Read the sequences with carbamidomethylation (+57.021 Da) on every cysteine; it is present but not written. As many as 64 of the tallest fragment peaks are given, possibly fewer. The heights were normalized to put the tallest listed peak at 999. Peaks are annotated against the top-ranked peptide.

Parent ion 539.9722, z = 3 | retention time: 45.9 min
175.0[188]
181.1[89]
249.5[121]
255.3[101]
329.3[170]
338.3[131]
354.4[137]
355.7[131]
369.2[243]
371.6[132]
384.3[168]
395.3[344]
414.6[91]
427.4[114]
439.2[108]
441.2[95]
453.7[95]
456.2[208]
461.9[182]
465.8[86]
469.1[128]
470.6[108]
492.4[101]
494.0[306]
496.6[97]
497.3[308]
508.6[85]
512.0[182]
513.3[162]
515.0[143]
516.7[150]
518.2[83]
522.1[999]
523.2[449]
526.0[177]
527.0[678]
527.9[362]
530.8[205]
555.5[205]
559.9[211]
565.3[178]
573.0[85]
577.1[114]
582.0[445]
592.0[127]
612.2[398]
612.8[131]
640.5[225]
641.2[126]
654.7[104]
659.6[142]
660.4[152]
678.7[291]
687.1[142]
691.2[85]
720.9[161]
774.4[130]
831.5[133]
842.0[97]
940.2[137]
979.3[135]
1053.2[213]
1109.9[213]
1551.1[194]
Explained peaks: 175.0 y1 +R, 338.3 y2 +Y, 395.3 y3 +G, 565.3 y5 +GL, 582.0 y11 2+, 456.2 b5, 527.0 b11 2+, 612.2 b13 2+ +GL, 641.2 b14 2+ +G, 660.4 y6-H2O, 573.0 y11-H2O 2+, 461.9 b10-H2O 2+
Proposed sequence: IDGGLLNGTVLGLGYR
How sure: probable
Calculated mass: 1616.8886 Da; Precursor mass error: +3.8 ppm; Intensity explained: 25%; Cleavages seen: 5 of 15; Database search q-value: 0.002; Protein: TonB-dependent receptor (Amuc_0336, B2UMW9); Residues: 642-657; Protein's organism: Akkermansia muciniphila; Neutral mass: 1616.895 Da

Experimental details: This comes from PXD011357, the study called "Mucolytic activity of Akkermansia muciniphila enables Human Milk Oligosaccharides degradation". The sample was obtained from Akkermansia muciniphila ATCC BAA-835. Experimental condition: strain: Muc T (ATCC BAA-835); material: cells; genotype: wild type; medium: basal medium with 0.5% purified mucin; time: 15 h. Protease used: trypsin. MS/MS on LTQ Orbitrap, fragmentation by CID. Fragment masses are of low resolution, good to about 0.5 m/z.